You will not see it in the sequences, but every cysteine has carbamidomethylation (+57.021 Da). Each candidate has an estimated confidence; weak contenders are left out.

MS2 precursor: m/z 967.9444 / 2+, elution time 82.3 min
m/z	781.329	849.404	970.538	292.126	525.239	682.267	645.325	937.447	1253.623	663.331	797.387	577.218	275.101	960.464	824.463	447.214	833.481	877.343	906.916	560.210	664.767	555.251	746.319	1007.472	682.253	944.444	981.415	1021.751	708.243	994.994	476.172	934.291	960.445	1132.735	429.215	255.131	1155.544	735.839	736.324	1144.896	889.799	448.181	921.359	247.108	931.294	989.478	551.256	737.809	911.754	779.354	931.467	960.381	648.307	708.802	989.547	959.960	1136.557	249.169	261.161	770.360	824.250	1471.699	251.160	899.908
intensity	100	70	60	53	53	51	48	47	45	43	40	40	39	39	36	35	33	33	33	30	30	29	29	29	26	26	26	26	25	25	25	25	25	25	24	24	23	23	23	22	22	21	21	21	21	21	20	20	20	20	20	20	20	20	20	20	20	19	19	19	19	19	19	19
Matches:
  IYTSPTWSAFVTDSSWS	highly likely
PTMs: none; Monoisotopic mass: 1933.8734 Da; Precursor error: +0.4 ppm; Cleavages seen: 6 of 16; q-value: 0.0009; Source protein: Galectin-3-binding protein (LGALS3BP, Q08380); Residues whose order the peaks leave open: I1-T6, S8-A9, T12-S15, W16-S17
Peaks accounted for: 292.13 (y2) | 447.21 (b4-H2O) | 448.18 (y4-H2O) | 476.17 (internal DSSW) | 645.33 (b6-H2O) | 663.33 (b6) | 682.27 (y6) | 781.33 (y7) | 849.40 (b7) | 981.42 (y9-H2O) | 1007.47 (b9) | 1253.62 (b11)

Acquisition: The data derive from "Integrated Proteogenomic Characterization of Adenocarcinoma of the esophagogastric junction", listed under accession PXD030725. Organism(s): Homo sapiens. The sample: material: esophagogastric junction tissue. The digestion used trypsin. Recorded on autoflex.